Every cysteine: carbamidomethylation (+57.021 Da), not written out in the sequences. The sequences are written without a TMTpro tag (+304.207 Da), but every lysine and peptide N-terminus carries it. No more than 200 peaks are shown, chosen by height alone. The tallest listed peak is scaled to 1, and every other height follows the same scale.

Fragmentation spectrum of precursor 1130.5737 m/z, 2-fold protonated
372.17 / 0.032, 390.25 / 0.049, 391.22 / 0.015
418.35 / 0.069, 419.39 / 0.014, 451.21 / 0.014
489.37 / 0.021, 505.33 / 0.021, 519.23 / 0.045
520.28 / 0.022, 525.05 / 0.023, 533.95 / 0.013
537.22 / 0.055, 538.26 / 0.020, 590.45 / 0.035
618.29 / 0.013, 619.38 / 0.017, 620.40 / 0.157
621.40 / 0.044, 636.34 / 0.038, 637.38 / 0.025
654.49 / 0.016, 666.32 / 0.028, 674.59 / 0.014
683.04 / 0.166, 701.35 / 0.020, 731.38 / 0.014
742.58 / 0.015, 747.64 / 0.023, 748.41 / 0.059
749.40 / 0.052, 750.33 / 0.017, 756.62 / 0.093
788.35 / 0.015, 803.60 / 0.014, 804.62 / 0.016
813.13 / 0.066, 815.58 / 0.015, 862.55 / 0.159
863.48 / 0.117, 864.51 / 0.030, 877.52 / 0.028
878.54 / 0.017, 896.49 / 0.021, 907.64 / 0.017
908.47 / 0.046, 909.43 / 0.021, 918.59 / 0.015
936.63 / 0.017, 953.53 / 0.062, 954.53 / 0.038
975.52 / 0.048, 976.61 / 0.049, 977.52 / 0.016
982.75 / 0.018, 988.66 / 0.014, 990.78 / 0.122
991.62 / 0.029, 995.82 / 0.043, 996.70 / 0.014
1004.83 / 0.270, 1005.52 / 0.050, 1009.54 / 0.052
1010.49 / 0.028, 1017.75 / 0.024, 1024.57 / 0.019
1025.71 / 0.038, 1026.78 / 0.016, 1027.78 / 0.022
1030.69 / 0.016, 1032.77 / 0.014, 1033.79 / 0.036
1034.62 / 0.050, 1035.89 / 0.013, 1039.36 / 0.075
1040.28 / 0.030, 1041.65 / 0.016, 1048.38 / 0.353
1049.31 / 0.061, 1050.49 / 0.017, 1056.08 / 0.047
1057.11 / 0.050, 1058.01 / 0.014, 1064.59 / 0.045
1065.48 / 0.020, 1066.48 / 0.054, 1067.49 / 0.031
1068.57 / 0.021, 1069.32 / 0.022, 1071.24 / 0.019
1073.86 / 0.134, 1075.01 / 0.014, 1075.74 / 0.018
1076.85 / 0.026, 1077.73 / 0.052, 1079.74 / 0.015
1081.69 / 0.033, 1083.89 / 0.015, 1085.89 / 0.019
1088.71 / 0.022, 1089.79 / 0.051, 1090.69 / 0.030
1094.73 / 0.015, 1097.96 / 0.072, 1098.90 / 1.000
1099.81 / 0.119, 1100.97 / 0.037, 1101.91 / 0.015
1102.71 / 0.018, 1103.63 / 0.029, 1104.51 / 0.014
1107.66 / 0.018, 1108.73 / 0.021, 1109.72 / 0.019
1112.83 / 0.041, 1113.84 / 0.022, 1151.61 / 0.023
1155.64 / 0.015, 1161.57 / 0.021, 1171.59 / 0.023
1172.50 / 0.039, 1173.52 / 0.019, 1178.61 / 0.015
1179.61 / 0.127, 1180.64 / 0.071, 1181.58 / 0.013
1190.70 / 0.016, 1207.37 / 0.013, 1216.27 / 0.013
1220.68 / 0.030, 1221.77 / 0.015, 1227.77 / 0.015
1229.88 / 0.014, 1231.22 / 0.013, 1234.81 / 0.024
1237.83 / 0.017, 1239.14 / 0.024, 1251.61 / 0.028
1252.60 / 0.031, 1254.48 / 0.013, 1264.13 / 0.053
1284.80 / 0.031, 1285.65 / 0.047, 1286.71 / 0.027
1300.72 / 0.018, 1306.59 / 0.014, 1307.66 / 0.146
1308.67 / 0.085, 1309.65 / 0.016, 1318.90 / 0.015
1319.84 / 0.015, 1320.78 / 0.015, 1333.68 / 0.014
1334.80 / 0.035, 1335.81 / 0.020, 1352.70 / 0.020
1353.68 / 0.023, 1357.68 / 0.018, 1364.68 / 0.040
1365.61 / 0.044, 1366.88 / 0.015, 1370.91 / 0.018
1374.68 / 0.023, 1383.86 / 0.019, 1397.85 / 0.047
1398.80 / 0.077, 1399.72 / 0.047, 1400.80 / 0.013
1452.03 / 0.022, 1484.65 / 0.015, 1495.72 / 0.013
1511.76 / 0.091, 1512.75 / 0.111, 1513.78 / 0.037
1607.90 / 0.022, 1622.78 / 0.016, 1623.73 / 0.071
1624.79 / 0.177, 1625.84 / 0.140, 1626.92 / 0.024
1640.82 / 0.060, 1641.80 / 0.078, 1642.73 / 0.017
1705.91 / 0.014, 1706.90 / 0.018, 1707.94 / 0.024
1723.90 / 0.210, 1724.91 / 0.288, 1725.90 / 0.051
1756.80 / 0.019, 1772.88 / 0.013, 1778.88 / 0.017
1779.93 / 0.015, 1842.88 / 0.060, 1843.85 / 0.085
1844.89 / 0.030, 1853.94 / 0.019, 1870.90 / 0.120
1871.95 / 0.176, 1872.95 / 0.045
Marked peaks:
- y3-H2O, 372.17
- b1, 418.35
- b1 iso1, 419.39
- b2, 505.33
- y4-H2O, 519.23
- y4, 537.22
- y4 iso1, 538.26
- b3, 620.40
- b3 iso1, 621.40
- y5, 636.34
- b4, 748.41
- y6, 749.40
- y6 iso1, 750.33
- y7, 896.49
- b5, 908.47
- b5 iso1, 909.43
- y8, 953.53
- y8 iso1, 954.53
- b15^2, 1004.83
- b6, 1009.54
- b6 iso1, 1010.49
- b16^2 or b7-H2O, 1048.38
- y9-NH3, 1064.59
- y9-NH3 iso1, 1065.48
- b7, 1066.48
- b7 iso1, 1067.49
- a8, 1151.61
- b8-H2O, 1161.57
- b8, 1179.61
- b8 iso1, 1180.64
- y11, 1251.61
- b9, 1307.66
- b9 iso1, 1308.67
- b10, 1364.68
- b11, 1511.76
- y13, 1512.75
- y13 iso1, 1513.78
- b12-NH3, 1607.90
- y14-NH3, 1623.73
- b12, 1624.79
- b12 iso1, 1625.84
- y14, 1640.82
- b13, 1723.90
- y16, 1842.88
- b14, 1870.90
Potential peptides:
* LSDQCTGLQGFLVFHSF (99%)
Matched intensity: 35%
Backbone bonds with an ion: 15 of 16
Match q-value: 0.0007
Specificity: one end was not made by the enzyme
Stretches of unproven order: S16-F17

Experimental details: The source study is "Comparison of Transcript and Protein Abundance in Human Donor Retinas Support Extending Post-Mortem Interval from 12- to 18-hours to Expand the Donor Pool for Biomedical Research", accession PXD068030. This sample is of Homo sapiens origin. Recorded for this sample: material: retina (macular punch inferior to fovea); mixed in multiplex: post-mortem interval 12 h and 18 h, 7 donors; fraction: high pH fraction 32% acetonitrile. Protease: trypsin. Instrument: Orbitrap Eclipse, CID. Fragment tolerance: 0.5 m/z.